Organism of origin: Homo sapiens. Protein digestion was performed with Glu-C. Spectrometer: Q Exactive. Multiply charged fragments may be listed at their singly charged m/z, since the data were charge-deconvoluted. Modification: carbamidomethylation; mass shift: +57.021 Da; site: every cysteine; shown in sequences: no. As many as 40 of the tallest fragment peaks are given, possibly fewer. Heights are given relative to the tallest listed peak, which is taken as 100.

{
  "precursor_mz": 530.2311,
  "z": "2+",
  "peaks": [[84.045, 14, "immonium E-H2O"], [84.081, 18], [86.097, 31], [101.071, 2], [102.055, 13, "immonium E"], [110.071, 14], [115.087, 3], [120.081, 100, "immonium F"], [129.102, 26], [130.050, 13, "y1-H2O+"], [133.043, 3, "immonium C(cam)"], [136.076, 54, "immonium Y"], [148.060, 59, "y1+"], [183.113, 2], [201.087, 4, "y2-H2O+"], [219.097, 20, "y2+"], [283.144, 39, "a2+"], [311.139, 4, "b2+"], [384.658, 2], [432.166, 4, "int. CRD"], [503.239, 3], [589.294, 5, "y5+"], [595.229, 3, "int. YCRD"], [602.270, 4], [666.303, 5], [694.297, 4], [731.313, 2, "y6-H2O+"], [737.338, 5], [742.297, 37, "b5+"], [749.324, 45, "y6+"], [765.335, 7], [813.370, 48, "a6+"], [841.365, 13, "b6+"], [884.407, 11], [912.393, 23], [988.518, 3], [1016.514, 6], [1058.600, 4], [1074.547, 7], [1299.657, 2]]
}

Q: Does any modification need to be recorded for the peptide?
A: No, nothing to report.

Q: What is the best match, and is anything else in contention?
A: FYCRDVAE
Confidence: near certain, 99%

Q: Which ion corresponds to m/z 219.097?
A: m/z 219.097 is identified as y2+, representing the last 2 residues (AE), charge 1+.

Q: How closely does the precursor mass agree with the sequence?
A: The theoretical value, m/z 530.2318, yields a relative error of -1.4 ppm.

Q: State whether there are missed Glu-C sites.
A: No.

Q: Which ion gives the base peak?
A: m/z 120.081 corresponds to immonium F, i.e. the immonium ion of phenylalanine.